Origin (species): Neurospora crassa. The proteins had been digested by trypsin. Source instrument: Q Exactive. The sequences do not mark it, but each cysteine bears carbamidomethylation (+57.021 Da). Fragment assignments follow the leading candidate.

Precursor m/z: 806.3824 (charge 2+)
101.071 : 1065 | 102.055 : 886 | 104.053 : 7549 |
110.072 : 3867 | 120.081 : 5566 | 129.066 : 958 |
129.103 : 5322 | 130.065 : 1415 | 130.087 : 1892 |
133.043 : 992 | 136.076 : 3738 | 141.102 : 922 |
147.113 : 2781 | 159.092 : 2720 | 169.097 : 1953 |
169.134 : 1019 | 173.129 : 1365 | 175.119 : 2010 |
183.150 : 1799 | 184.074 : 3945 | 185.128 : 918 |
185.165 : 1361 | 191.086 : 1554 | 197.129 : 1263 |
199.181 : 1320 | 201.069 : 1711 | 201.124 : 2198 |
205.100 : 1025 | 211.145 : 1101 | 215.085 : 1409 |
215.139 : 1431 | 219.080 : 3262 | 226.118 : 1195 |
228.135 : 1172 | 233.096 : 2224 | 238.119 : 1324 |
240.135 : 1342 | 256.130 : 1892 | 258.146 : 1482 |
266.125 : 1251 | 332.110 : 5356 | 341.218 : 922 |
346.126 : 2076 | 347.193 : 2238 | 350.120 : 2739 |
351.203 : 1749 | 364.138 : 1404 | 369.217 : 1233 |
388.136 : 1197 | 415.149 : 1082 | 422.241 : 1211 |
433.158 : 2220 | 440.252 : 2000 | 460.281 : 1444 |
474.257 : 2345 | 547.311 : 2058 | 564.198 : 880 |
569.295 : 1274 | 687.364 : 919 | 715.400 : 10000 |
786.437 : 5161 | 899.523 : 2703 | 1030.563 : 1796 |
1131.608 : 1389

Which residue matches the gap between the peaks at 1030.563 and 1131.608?
It works out to 101.045, which fits threonine (T) (residue mass 101.048).

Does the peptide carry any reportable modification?
Modifications to report: none.

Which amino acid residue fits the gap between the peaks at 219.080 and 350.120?
The residue matching the gap of 131.040 is methionine (M), residue mass 131.040.

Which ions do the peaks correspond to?
y1 +K 147.113, y3 +AE 347.193, y4 +L 460.281, y5 +S 547.311, y7 +PA 715.400, y8 +A 786.437, y9 +L 899.523, y10 +M 1030.563, y11 +T 1131.608, b2 +MS 219.080, b3 +M 350.120, y1-H2O 129.103, y1-NH3 130.087, y2-H2O 258.146, b2-H2O 201.069, b3-H2O 332.110, b5-H2O 564.198, a2 191.086, int AP-CO 141.102, int AP 169.097, int SL-CO 173.129, int LA 185.128, int SL 201.124, int MT-CO 205.100, int MT-H2O 215.085, int MT 233.096, int PAS-H2O 238.119, int APA 240.135, int PAS 256.130, int MMT-H2O 346.126, int MMT 364.138, int PASL 369.217, int PASLA 440.252, int PASLAE 569.295, E immonium 102.055, M immonium 104.053

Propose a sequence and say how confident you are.
MSMMTMLAPASLAEK
Reliability: 99%